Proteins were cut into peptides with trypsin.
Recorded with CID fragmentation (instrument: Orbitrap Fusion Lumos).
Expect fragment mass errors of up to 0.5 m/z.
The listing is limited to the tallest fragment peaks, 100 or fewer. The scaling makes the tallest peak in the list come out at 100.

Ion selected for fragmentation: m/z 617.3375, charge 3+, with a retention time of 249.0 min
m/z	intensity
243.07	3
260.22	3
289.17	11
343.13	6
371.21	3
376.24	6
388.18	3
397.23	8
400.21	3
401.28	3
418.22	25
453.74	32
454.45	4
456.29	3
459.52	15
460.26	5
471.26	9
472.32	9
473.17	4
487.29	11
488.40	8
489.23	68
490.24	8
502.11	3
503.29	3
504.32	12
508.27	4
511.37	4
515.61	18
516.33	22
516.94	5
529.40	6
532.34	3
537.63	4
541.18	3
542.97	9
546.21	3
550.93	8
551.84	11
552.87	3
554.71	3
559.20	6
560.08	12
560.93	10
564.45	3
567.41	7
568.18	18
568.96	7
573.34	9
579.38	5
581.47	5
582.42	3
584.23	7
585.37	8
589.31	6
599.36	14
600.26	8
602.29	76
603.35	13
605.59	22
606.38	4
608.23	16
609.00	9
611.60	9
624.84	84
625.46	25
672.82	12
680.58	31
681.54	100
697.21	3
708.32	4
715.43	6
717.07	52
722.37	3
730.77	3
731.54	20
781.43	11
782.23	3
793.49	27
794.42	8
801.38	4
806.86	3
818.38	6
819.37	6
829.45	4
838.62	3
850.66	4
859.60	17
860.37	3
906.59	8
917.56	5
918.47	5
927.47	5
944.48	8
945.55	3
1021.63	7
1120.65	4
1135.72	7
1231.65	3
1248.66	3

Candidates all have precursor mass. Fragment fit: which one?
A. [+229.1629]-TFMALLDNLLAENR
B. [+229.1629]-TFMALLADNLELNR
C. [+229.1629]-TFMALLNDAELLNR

[+229.1629]-TFMALLDNLLAENR, candidate A. b and y ions with a match: 17 for A, 9 for B and 12 for C.

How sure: 99%
Explained peaks:
681.54	b10^2
624.84	b9^2
602.29	y5
489.23	y4
717.07	b11^2
453.74	b6^2
793.49	b5
418.22	y3
568.18	b8^2
603.35	y5+i
289.17	y2
781.43	b12^2
471.26	y4-18
611.60	prec-18^3
944.48	y8
906.59	b6
490.24	y4+i
794.42	b5+i
1021.63	b7
1135.72	b8
529.40	y9^2
715.43	y6
460.26	b2-18
829.45	y7
1248.66	b9
400.21	y3-18
945.55	y8+i